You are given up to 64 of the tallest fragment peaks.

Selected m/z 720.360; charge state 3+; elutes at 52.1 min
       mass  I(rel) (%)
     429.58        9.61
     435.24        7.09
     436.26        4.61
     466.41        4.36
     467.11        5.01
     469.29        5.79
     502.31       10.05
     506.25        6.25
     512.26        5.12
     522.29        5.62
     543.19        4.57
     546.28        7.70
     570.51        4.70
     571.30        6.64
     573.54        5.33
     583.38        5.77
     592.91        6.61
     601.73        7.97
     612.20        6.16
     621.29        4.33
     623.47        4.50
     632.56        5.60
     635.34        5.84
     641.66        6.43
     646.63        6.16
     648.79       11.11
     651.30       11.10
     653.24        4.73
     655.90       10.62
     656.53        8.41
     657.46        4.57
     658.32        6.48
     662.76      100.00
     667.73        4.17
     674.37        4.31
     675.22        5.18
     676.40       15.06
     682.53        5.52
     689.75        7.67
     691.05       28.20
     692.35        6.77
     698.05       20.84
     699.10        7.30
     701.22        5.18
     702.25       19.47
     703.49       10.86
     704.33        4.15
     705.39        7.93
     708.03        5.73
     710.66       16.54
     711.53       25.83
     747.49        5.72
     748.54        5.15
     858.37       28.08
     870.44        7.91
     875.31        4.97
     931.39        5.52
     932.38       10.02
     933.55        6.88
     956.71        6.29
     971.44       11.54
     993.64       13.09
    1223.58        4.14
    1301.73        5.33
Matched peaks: 674.37 is y6+, 858.37 is y8+, 429.58 is y8++, 676.40 is y13++, 1301.73 is b12+, 651.30 is b12++, 691.05 is b13-H2O++ or y19-H2O+++
Peptide candidates:
- AVDDYLMHASVVPSQGNSLR - 0.90
Modifications: none
Elemental formula: C92H147N27O31S
Neutral mass: 2158.058 Da
Order taken from the database: A1-M7, H8-V12, P13-S14, Q15-R20

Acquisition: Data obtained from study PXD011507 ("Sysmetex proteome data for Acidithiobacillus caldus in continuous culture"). Sample origin: Acidithiobacillus caldus. Recorded for this sample: strain: DSM 8584; genome: GCF_000175575.2; setting: axenic continuous culture, 38 °C; medium: Mackintosh basal salt medium with 5 mM potassium tetrathionate, pH 2.0. The proteins underwent trypsin digestion. Setup: LTQ Orbitrap Elite, CID. Low-resolution MS/MS; allow 0.5 m/z on fragment masses.